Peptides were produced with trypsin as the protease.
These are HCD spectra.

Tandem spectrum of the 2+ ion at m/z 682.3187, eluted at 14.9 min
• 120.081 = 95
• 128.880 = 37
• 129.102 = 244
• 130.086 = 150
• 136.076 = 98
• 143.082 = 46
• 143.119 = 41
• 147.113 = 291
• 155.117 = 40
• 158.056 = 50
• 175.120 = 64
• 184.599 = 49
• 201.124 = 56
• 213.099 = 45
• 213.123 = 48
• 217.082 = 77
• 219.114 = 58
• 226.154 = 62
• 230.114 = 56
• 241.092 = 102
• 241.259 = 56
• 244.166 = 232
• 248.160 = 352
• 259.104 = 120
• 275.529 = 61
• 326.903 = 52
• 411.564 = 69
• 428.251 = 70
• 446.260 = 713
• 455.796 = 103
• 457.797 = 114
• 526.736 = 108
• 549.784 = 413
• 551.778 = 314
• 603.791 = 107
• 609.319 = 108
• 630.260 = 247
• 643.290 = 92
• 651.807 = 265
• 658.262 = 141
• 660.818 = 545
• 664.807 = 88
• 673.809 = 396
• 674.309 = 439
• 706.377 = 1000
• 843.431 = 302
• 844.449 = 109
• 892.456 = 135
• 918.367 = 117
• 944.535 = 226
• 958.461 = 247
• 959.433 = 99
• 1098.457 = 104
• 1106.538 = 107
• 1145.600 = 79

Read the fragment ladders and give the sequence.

The uncharged mass of the precursor at m/z 682.3187 (2+) is 1362.623 Da.

y-ion ladder, read starting at the C-terminus, from H2O plus a proton (19.018):
y1 147.113: +128.095 = K
y2 248.160: +101.047 = T
y4 446.260: +198.100 = tentatively P + T, order unknown
y5 609.319: +163.059 = Y
y6 706.377: +97.058 = P
y7 843.431: +137.054 = H
y8 958.461: +115.030 = D
Step from the final y ion to the whole peptide (MH+): 405.17 = residues left unassigned

The b-ion series, read from the N-terminus, with a start of 1.007 (one proton):
b1 158.056: +157.049 = N with the terminal +43.01
b2 259.104: +101.048 = T
b(n) 658.262: +399.158 = residues left unassigned
b(n) 918.367: +260.105 = tentatively L/I + M(+15.99), or P + Y, order unknown

Across the two ladders, b 259.104 to the complement of y 958.461: 147.07 = F

Result: (carb)-NTFDHPY[gap 198.100]TK, incomplete where a mass is shown.

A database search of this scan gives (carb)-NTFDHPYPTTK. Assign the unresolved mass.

PT weighs 198.100, for the gap of 198.100.
The whole peptide comes to 1362.620 Da, against 1362.623 measured.

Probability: 99%
Peak labels: 706.377 is y6, 446.260 is y4, 674.309 is p-17(2+) iso1, 673.809 is p-17(2+), 248.160 is y2, 843.431 is y7, 147.113 is y1, 958.461 is y8, 630.260 is a5, 129.102 is y1-18, 130.086 is y1-17, 658.262 is b5, 259.104 is b2, 918.367 is b7, 609.319 is y5, 603.791 is y10(2+), 1098.457 is b9-18, 241.092 is b2-18, 136.076 is imm. Y, 120.081 is imm. F, 428.251 is y4-18, 158.056 is b1